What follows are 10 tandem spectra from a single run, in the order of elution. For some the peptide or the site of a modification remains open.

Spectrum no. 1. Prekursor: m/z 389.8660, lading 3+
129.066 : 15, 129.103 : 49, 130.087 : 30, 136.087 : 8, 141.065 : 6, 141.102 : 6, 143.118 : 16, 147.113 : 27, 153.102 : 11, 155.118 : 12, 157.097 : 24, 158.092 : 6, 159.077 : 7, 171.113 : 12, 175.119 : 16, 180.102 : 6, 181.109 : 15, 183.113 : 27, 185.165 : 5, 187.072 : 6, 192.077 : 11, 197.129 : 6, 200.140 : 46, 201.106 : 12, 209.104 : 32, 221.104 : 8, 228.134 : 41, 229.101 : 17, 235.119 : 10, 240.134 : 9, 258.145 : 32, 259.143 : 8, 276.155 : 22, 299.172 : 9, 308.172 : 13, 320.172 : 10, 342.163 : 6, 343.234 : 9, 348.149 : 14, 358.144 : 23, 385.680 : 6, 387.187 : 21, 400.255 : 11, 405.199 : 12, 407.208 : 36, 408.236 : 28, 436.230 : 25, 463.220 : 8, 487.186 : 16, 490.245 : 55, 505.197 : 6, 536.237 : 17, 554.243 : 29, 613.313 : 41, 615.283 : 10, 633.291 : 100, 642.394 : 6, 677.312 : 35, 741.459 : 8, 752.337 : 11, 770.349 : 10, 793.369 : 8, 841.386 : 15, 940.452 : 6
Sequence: VGAVAHPMEEK, probability 99%
Ions assigned:
- 147.113: y1
- 276.155: y2
- 405.199: y3
- 536.237: y4
- 633.291: y5
- 770.349: y6
- 385.680: y6^2
- 841.386: y7
- 940.452: y8
- 157.097: b2
- 228.134: b3
- 130.087: y1-NH3
- 258.145: y2-H2O
- 387.187: y3-H2O
- 615.283: y5-H2O
- 752.337: y6-H2O
- 259.143: b6-H2O^2
- 129.103: a2
- 200.140: a3
- 129.066: int. GA
- 143.118: int. AV-CO
- 171.113: int. AV
- 181.109: int. AH-CO
- 201.106: int. PM-CO
- 209.104: int. AH
- 229.101: int. PM
- 235.119: int. HP
- 299.172: int. GAVA
- 308.172: int. VAH
- 358.144: int. PME
- 487.186: int. PMEE

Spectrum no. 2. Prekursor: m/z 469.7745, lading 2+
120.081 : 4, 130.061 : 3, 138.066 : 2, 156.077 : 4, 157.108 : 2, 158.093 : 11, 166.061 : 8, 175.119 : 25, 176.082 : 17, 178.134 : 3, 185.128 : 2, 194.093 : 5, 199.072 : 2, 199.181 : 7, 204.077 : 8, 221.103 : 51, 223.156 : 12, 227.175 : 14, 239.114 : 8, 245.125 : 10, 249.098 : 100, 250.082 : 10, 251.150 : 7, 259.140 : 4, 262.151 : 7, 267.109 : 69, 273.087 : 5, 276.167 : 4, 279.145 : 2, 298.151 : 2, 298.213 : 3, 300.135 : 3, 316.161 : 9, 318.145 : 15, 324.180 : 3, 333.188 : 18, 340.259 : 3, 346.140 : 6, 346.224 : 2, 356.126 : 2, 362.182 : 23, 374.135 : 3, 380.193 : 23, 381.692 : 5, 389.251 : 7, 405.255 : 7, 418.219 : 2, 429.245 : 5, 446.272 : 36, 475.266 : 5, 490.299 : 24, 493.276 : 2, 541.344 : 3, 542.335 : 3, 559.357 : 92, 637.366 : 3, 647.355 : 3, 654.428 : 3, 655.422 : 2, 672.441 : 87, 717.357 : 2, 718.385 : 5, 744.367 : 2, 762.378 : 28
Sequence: EHILLASR, probability 99%
Ions assigned:
- 175.119: y1
- 262.151: y2
- 333.188: y3
- 446.272: y4
- 559.357: y5
- 672.441: y6
- 405.255: y7^2
- 267.109: b2
- 380.193: b3
- 493.276: b4
- 157.108: y1-H2O
- 158.093: y1-NH3
- 245.125: y2-NH3
- 316.161: y3-NH3
- 429.245: y4-NH3
- 541.344: y5-H2O
- 542.335: y5-NH3
- 654.428: y6-H2O
- 249.098: b2-H2O
- 362.182: b3-H2O
- 475.266: b4-H2O
- 239.114: a2
- 185.128: int. LA
- 199.181: int. IL-CO
- 223.156: int. HI-CO
- 227.175: int. IL
- 251.150: int. HI
- 298.213: int. LLA
- 340.259: int. ILL

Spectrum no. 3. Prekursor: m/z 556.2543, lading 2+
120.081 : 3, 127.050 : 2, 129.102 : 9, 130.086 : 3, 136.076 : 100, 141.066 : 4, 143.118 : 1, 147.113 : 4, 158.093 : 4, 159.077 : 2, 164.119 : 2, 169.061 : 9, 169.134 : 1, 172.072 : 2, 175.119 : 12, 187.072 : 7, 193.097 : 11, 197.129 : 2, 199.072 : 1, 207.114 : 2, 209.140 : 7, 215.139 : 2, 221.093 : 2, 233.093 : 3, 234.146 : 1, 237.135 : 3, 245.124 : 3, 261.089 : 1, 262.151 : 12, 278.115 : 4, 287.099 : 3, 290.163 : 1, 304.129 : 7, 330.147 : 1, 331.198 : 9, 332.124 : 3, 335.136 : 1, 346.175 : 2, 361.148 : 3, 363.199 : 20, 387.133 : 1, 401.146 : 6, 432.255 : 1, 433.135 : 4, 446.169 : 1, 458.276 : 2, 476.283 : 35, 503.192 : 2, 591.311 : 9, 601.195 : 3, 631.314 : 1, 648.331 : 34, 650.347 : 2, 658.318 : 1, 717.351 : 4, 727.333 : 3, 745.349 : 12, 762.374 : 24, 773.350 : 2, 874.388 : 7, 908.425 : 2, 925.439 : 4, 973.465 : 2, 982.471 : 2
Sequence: EGYNGDLTSR, probability 80% or EGYNGDITSR, probability 20%
Leucine and isoleucine cannot be told apart here.
Ions assigned for the first candidate:
- 175.119: y1
- 262.151: y2
- 363.199: y3
- 476.283: y4
- 591.311: y5
- 648.331: y6
- 762.374: y7
- 925.439: y8
- 187.072: b2
- 158.093: y1-NH3
- 245.124: y2-NH3
- 346.175: y3-NH3
- 458.276: y4-H2O
- 745.349: y7-NH3
- 169.061: b2-H2O
- 332.124: b3-H2O
- 446.169: b4-H2O
- 503.192: b5-H2O
- 159.077: a2
- 172.072: int. NG
- 193.097: int. GY-CO
- 197.129: int. LT-H2O
- 215.139: int. LT
- 221.093: int. GY
- 278.115: int. YN
- 287.099: int. NGD
- 335.136: int. GYN
- 136.076: Imm-Y

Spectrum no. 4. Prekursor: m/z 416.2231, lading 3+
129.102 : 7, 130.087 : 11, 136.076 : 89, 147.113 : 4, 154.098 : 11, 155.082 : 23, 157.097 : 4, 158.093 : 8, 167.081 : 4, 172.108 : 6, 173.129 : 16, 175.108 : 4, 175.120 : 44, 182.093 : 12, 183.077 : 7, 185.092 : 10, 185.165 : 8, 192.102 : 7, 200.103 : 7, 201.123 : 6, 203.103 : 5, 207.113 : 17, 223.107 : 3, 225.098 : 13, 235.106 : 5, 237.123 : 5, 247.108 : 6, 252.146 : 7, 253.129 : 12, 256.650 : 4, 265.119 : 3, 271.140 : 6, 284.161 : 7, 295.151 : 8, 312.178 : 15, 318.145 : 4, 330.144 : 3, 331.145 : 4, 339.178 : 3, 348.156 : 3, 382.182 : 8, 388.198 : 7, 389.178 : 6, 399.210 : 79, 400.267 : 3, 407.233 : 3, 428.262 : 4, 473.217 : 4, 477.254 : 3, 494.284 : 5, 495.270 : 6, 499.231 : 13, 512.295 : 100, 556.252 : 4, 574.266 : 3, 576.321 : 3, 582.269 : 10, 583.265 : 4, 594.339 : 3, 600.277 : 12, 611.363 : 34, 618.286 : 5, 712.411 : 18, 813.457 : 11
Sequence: QAAYTTVISHR, probability 99%
Ions assigned:
- 175.120: y1
- 312.178: y2
- 399.210: y3
- 512.295: y4
- 256.650: y4^2
- 611.363: y5
- 712.411: y6
- 813.457: y7
- 407.233: y7^2
- 200.103: b2
- 271.140: b3
- 158.093: y1-NH3
- 295.151: y2-NH3
- 382.182: y3-NH3
- 494.284: y4-H2O
- 495.270: y4-NH3
- 594.339: y5-NH3
- 182.093: b2-H2O
- 183.077: b2-NH3
- 253.129: b3-H2O
- 618.286: b6-H2O
- 172.108: a2
- 173.129: int. TV-CO
- 175.108: int. TT-CO
- 185.092: int. TT-H2O
- 201.123: int. TV
- 203.103: int. TT
- 207.113: int. AY-CO
- 225.098: int. SH
- 235.106: int. AY
- 237.123: int. YT-CO
- 247.108: int. YT-H2O
- 265.119: int. YT
- 136.076: Imm-Y

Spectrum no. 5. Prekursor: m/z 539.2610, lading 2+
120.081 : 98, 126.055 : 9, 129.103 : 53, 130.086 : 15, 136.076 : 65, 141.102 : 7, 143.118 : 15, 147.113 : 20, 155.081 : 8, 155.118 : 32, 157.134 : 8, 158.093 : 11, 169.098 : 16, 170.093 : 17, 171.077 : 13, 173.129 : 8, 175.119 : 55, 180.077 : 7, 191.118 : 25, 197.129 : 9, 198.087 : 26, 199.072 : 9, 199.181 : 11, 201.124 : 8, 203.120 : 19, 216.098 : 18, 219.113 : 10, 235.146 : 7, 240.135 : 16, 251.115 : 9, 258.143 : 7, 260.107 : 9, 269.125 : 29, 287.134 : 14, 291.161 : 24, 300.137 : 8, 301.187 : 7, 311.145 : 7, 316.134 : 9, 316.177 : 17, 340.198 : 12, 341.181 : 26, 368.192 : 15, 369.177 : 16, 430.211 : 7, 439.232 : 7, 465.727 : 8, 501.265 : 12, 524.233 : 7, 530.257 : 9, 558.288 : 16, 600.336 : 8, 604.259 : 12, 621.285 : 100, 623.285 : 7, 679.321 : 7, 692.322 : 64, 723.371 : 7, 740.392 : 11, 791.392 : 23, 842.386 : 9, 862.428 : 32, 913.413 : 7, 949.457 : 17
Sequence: QSAVAPAM(ox)MR, probability 50% or QSAVAPAMM(ox)R, probability 45%
Too few site-determining ions to place the modification firmly.
Ions assigned for the first candidate:
- 175.119: y1
- 524.233: y4
- 621.285: y5
- 311.145: y5^2
- 692.322: y6
- 791.392: y7
- 862.428: y8
- 949.457: y9
- 216.098: b2
- 287.134: b3
- 158.093: y1-NH3
- 604.259: y5-NH3
- 198.087: b2-H2O
- 199.072: b2-NH3
- 269.125: b3-H2O
- 368.192: b4-H2O
- 369.177: b4-NH3
- 439.232: b5-H2O
- 530.257: prec-H2O^2
- 240.135: int. APA
- 258.143: int. SAV
- 316.134: int. PAM(ox)

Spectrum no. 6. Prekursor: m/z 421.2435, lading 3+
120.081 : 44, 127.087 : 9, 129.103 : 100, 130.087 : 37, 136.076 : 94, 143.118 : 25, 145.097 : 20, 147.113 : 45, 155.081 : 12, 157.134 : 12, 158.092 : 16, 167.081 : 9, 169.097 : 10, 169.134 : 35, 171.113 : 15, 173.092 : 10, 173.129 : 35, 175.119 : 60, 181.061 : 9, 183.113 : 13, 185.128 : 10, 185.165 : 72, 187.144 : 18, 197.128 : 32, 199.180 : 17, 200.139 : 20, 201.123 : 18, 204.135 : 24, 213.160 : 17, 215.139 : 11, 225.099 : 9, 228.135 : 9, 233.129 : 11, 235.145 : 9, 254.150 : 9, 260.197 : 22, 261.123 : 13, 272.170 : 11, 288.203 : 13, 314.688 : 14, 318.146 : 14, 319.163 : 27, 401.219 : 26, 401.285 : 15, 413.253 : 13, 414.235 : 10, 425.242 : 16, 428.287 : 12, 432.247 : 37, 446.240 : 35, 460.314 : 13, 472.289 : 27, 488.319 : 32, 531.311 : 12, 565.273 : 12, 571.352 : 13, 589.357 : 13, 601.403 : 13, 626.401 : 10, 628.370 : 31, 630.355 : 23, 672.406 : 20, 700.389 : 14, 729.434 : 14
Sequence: KGPYVQESLLK, probability 99%
Ions assigned:
- 147.113: y1
- 260.197: y2
- 187.144: y3^2
- 460.314: y4
- 589.357: y5
- 446.240: b4
- 129.103: y1-H2O
- 130.087: y1-NH3
- 571.352: y5-H2O
- 700.389: y6-NH3
- 169.097: b2-NH3
- 318.146: int. GPY
- 136.076: Imm-Y

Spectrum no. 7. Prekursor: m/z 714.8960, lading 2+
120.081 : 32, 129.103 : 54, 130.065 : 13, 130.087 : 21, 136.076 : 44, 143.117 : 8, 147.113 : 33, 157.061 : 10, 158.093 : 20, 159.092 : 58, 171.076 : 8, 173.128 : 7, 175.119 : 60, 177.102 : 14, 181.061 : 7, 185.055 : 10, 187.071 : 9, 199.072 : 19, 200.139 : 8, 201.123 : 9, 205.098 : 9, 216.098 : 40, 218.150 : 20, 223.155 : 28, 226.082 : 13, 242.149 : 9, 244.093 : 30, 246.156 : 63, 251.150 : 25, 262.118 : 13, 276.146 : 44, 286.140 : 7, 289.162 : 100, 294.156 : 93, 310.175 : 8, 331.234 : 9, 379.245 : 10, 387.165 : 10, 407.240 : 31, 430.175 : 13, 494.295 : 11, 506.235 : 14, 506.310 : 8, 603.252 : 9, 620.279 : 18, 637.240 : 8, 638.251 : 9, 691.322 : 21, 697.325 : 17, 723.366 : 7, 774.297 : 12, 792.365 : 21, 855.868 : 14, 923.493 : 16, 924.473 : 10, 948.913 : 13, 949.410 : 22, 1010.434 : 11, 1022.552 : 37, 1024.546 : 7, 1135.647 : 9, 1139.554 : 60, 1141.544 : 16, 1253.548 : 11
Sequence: GVHIVTVNDYLAK, probability 99%
Ions assigned:
- 147.113: y1
- 218.150: y2
- 331.234: y3
- 494.295: y4
- 723.366: y6
- 923.493: y8
- 1022.552: y9
- 1135.647: y10
- 294.156: b3
- 407.240: b4
- 506.310: b5
- 130.087: y1-NH3
- 200.139: y2-H2O
- 201.123: y2-NH3
- 276.146: b3-H2O
- 129.103: a2
- 379.245: a4
- 136.076: Imm-Y

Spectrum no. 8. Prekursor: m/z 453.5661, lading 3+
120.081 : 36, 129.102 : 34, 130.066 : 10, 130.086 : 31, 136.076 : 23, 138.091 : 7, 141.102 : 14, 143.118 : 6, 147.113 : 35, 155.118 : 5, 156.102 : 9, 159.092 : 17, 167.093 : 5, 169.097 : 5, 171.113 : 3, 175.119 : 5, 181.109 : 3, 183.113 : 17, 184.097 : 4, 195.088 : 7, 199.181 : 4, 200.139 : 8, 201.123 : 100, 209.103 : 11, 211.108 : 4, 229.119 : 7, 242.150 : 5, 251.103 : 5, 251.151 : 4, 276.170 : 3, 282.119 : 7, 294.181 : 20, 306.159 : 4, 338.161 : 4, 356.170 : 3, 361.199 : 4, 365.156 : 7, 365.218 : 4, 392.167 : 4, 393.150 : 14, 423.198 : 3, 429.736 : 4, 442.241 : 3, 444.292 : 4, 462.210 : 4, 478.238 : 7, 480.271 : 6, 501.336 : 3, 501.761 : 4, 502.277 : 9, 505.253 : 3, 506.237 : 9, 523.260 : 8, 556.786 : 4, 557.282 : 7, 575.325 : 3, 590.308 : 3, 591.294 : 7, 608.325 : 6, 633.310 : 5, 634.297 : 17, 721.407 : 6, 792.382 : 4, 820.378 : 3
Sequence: DLQGSHIQWFK, probability 99%
Ions assigned:
- 147.113: y1
- 294.181: y2
- 608.325: y4
- 721.407: y5
- 429.736: y6^2
- 501.761: y8^2
- 229.119: b2
- 129.102: y1-H2O
- 130.086: y1-NH3
- 276.170: y2-H2O
- 590.308: y4-H2O
- 591.294: y4-NH3
- 556.786: y9-H2O^2
- 557.282: y9-NH3^2
- 211.108: b2-H2O
- 201.123: a2
- 242.150: int. LQ
- 251.151: int. HI
- 282.119: int. GSH
- 120.081: Imm-F
- 159.092: Imm-W

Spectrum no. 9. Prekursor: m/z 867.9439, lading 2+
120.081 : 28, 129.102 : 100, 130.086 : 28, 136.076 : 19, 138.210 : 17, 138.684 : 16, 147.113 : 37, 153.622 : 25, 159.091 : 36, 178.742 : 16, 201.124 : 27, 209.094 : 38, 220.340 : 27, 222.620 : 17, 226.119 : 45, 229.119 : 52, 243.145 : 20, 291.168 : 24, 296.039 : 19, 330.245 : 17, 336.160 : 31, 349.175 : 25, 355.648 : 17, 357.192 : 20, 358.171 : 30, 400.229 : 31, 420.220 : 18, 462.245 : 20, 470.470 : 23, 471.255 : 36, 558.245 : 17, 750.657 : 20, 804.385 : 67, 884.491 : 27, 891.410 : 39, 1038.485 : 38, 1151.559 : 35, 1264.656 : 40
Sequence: NKDIIIFGNEELSDK, probability 90%
Ions assigned:
- 147.113: y1
- 349.175: y3
- 891.410: y8
- 1038.485: y9
- 1151.559: y10
- 1264.656: y11
- 243.145: b2
- 358.171: b3
- 471.255: b4
- 129.102: y1-H2O
- 130.086: y1-NH3
- 226.119: b2-NH3
- 884.491: b8-NH3
- 120.081: Imm-F

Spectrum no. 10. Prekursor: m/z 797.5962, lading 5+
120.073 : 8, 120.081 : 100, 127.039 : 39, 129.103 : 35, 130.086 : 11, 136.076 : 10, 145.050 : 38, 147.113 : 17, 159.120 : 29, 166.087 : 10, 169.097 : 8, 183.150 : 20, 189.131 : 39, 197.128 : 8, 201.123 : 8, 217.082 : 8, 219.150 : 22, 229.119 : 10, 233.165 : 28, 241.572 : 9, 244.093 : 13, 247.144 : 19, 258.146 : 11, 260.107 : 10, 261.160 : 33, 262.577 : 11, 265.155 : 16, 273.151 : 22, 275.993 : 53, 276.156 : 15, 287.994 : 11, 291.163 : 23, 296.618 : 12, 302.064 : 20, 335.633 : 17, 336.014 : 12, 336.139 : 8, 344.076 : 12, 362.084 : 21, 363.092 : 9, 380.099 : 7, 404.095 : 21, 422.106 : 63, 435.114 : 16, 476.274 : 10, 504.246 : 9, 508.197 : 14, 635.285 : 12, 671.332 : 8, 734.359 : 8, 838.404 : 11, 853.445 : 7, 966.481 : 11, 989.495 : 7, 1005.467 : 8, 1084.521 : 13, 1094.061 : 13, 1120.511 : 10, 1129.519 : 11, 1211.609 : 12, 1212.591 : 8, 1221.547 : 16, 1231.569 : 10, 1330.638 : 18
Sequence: FVEQMVSEFTENEVKPIAAEIDETERFPLETVEK, probability 90%
Ions assigned:
- 147.113: y1
- 276.156: y2
- 476.274: y4
- 853.445: y14^2
- 1094.061: y19^2
- 247.144: b2
- 504.246: b4
- 635.285: b5
- 734.359: b6
- 129.103: y1-H2O
- 130.086: y1-NH3
- 258.146: y2-H2O
- 219.150: a2
- 120.081: Imm-F

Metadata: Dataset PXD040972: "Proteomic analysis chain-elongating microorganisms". A chain-elongating enrichment culture dominated by Clostridium kluyveri was grown in batch bioreactors with ethanol as the only substrate (or with added acetate or butyrate) to test whether the catabolic stoichiometry shifts, for example to direct ethanol-to-hexanoate conversion. Whole-cell shotgun proteomics compared biomass from the inoculum with samples taken at the start of later metabolic phases of the ethanol-only batch, each injected in technical replicate. Recorded for this sample: organism: Clostridium kluyveri-dominated enrichment culture; material: cell pellet; medium: mineral medium. The protein sample was treated with trypsin for digestion. Precursors were fragmented using HCD; instrument: Q Exactive.